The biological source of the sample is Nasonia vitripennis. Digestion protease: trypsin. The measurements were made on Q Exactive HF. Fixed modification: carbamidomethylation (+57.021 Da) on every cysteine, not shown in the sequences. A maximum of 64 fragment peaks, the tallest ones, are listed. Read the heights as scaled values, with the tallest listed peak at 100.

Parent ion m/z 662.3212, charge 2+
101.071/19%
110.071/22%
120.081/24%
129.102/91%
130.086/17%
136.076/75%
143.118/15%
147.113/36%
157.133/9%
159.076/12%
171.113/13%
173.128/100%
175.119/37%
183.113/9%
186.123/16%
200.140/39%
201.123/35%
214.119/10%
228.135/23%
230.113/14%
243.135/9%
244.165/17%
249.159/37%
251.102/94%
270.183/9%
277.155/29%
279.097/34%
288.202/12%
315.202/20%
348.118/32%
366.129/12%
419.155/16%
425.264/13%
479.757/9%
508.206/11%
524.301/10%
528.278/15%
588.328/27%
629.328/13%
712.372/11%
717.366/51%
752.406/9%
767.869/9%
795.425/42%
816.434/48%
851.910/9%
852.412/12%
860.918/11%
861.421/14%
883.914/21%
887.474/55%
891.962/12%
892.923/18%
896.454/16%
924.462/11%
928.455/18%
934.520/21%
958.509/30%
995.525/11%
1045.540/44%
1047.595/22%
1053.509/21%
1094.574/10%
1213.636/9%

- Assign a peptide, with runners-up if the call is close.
  DYSAAVEYHLR [99%]

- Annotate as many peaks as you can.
  175.119 -> y1 | 288.202 -> y2 | 425.264 -> y3 | 588.328 -> y4 | 717.366 -> y5 | 816.434 -> y6 | 887.474 -> y7 | 958.509 -> y8 | 479.757 -> y8(2+) | 1045.540 -> y9 | 279.097 -> b2 | 366.129 -> b3 | 508.206 -> b5 | 348.118 -> b3-18 | 419.155 -> b4-18 | 251.102 -> a2 | 230.113 -> SAA internal | 110.071 -> imm H | 136.076 -> imm Y
Likely co-fragmented peptide: VGIEEPTTYVSK, charge 2, m/z 661.85; its peaks: 147.113 -> y1 | 270.183 -> b3 | 795.425 -> y7 | 924.462 -> y8 | 1053.509 -> y9